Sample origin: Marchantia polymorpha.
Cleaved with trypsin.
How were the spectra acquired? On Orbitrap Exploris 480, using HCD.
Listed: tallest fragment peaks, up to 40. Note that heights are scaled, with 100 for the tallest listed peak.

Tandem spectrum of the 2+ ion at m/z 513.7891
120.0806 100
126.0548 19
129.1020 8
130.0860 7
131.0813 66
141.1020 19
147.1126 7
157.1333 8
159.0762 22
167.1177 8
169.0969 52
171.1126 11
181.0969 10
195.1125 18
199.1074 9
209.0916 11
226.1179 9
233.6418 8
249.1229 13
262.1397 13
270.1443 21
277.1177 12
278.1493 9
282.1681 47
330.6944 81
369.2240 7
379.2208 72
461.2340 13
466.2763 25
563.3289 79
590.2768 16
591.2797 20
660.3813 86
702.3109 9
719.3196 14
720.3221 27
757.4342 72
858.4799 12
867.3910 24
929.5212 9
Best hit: PATPPPPPPR (confidence 0.99)
Mods: none | Calculated monoisotopic mass: 1025.5658 Da | Explained intensity: 59% | Bonds covered: 7 of 9 | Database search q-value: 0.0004 | Residues the ladder does not order: P8-R10
Interpreted peaks: 141.10 (a2), 167.12 (int. PP-CO), 169.10 (b2), 171.11 (int. TP-CO), 181.10 (int. TP-H2O), 195.11 (int. PP), 199.11 (int. TP), 270.14 (b3), 282.17 (y5²⁺), 330.69 (y6²⁺), 369.22 (y3), 379.22 (y7²⁺), 466.28 (y4), 563.33 (y5), 660.38 (y6), 757.43 (y7), 858.48 (y8), 929.52 (y9)